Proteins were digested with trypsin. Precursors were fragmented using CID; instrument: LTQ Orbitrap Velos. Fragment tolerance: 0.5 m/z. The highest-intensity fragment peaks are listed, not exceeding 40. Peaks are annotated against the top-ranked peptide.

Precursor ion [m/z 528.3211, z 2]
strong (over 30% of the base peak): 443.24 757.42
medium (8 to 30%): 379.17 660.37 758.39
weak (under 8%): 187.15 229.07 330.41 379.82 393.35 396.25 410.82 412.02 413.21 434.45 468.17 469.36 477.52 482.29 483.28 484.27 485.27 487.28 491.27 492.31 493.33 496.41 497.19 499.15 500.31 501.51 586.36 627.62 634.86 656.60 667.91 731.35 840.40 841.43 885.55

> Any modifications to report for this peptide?
Nope.

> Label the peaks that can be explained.
393.35 y3, 660.37 y6, 757.42 y7, 885.55 y8, 443.24 y8^2+, 396.25 b4, 229.07 y2-NH3, 379.17 b4-NH3 or y7^2+, 758.39 y7 M+1

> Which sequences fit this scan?
  AVKPPGLFAR | 0.99

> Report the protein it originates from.
Phospholipid-transporting ATPase DRS2 (DRS2, P39524), residues 105 to 114.

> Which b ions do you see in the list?
b4.

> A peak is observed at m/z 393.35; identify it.
m/z 393.35 corresponds to y3, i.e. the last 3 residues (FAR), charge 1+.

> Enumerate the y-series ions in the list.
y3, y6, y7 and y8.